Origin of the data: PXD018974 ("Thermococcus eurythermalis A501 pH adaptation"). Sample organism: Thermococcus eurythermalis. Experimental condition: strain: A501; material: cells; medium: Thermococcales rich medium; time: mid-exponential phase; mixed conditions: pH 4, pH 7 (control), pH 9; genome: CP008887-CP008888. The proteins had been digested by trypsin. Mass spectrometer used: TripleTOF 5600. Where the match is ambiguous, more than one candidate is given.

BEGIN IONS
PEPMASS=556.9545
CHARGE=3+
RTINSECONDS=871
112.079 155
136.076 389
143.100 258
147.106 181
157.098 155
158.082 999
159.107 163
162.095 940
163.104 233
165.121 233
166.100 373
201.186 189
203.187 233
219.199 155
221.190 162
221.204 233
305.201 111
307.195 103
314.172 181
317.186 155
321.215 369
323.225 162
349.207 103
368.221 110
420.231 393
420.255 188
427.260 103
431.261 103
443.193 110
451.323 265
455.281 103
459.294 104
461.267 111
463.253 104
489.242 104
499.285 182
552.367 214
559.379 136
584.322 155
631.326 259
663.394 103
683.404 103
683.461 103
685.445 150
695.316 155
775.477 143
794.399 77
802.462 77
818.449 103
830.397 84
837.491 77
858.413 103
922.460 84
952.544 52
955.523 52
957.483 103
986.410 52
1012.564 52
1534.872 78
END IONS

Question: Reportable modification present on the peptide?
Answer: Yes. Modification list: an iTRAQ 8-plex tag on the N-terminus, oxidation on M2 and an iTRAQ 8-plex tag on K8.

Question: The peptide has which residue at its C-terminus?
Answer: Lysine, K.

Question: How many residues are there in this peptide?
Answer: Peptide length = 8 residues.

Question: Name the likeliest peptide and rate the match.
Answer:
1. (+304.21)-DM(+15.99)QYQMTK(+304.21) (confidence 99%)

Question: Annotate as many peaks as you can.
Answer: 136.076 is Y immonium | 420.231 is b1 | 451.323 is y1 | 552.367 is y2 | 631.326 is b3-64 | 683.404 is y3 | 695.316 is b3 | 794.399 is b4-64 | 830.397 is a4 | 858.413 is b4 | 922.460 is b5-64 | 957.483 is y5-17